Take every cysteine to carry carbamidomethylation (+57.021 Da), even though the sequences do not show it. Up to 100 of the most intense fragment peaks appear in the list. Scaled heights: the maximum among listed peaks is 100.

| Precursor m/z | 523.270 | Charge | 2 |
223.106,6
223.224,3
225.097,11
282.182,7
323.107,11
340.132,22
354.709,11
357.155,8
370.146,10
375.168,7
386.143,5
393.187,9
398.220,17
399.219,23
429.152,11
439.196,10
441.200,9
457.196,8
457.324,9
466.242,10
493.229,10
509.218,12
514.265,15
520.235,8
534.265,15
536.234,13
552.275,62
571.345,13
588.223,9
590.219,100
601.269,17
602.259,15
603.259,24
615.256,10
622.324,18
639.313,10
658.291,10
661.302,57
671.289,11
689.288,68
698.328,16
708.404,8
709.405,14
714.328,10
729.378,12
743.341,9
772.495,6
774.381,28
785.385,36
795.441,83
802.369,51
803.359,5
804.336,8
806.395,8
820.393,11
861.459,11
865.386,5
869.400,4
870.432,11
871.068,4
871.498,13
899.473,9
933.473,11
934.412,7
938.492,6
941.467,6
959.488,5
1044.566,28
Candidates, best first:
- SYSHDVLPK (confidence 99%)
PTMs: none
Share of listed intensity explained: 38%
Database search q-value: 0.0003
Protein: GRB2-associated-binding protein 1 (GAB1, Q13480)
Protein's organism: Homo sapiens
Precursor neutral mass: 1044.525 Da
Order taken from the database: S1-Y2, P8-K9
Matched peaks: y5 = 571.345 | y6 = 708.404 | y6++ = 354.709 | y7 = 795.441 | y7++ = 398.220 | b5 = 590.219 | b6 = 689.288 | b7 = 802.369 | y8-NH3 = 941.467 | b6-H2O = 671.289 | a2 = 223.106 | a7 = 774.381 | precursor-H2O++ = 514.265 | int(SHDV) = 439.196

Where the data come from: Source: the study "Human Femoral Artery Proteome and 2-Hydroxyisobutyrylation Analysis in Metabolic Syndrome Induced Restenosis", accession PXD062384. Organism: Homo sapiens. The digest was prepared with trypsin. Spectrometer: timsTOF Pro. Charge deconvolution was applied to those fragments whose charge was readable.